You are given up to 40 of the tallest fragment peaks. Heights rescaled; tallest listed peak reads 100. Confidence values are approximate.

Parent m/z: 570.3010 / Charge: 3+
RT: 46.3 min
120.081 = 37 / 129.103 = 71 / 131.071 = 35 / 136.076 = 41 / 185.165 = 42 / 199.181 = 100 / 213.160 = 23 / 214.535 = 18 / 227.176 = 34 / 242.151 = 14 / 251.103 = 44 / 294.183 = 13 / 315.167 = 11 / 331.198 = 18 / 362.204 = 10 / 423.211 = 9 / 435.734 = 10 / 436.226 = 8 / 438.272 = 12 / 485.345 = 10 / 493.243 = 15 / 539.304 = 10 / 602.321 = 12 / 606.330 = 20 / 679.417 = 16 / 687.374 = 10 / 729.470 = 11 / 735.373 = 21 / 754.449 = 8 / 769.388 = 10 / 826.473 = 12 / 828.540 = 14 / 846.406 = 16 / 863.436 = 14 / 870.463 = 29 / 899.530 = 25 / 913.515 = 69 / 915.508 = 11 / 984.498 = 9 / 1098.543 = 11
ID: IGNNVINNPSFHINR (confidence 90%)
Modifications: none | Elemental formula: C74H117N25O22 | Monoisotopic mass: 1707.8805 Da | Error: +0.4 ppm | Backbone bonds with an ion: 4 of 14 | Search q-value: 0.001 | Protein match: U3 small nucleolar ribonucleoprotein protein IMP3, putative (PF3D7_1461200, A0A144A2N8) | Species: Plasmodium falciparum | Order not shown by the fragments: I1-I6, P9-F11, H12-R15
Explained peaks:
y4 539.304
y7 870.463
y7^2+ 435.734
y8 984.498
y9 1098.543
immonium F 120.081

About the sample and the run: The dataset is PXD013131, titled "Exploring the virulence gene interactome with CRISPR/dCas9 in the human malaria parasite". The sample was taken from Plasmodium falciparum 3D7. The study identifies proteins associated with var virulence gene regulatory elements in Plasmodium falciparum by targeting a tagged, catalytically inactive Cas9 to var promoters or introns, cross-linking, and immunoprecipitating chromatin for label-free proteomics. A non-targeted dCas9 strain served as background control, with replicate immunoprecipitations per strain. Formaldehyde cross-linked ring-stage parasites, nuclear chromatin sonicated, anti-HA immunoprecipitation of dCas9-3HA, on-bead trypsin/LysC digestion, C18 StageTip desalting; nanoLC-MS/MS data-dependent label-free on Q Exactive HF-X. Sample conditions: strain: 3D7. The proteins were cleaved with trypsin. Measured on Q Exactive HF-X (HCD).